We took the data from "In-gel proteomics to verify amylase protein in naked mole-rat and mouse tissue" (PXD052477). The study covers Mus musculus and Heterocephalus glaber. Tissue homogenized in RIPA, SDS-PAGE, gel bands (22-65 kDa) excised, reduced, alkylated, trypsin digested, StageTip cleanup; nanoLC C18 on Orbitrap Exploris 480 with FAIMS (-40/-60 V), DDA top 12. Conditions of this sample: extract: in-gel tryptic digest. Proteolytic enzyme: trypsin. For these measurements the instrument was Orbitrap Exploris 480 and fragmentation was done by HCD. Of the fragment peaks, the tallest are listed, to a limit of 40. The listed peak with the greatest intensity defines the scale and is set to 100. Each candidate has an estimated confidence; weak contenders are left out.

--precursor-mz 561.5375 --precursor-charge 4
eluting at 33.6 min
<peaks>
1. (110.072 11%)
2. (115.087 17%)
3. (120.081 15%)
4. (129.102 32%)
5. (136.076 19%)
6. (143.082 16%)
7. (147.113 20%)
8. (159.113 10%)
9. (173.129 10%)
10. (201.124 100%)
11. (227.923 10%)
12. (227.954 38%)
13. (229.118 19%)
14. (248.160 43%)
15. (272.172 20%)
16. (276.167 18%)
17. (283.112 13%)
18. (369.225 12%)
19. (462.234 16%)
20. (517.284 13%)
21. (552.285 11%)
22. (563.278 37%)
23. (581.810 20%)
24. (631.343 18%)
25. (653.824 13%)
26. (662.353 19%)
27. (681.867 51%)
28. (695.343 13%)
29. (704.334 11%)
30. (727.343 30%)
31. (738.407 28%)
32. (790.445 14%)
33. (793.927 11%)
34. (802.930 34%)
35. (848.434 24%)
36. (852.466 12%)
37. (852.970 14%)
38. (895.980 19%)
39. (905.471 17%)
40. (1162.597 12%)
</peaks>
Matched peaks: 276.167 y2 +TR; 462.234 y4 +GE; 563.278 y5 +T; 662.353 y6 +V; 790.445 y7 +K; 905.471 y8 +D; 517.284 y9++ +K; 1162.597 y10 +E; 581.810 y10++; 631.343 y11++ +V; 681.867 y12++ +T; 738.407 y13++ +I; 802.930 y14++ +E; 852.466 y15++ +V; 895.980 y16++ +S; 143.082 b2 +AA; 727.343 b13++; 793.927 y14-H2O++; 115.087 a2; 173.129 int TV-CO; 201.124 int TV; 229.118 int VE; 136.076 imm. Y; 852.970 y15++ M+1
Leading candidate: AAM[Oxidation]YSVEITVEKDKVTGETR (very high)
Mods: oxidation on M3 | Precursor error: +2.6 ppm | Explained intensity: 66% | Observed mass: 2242.121 Da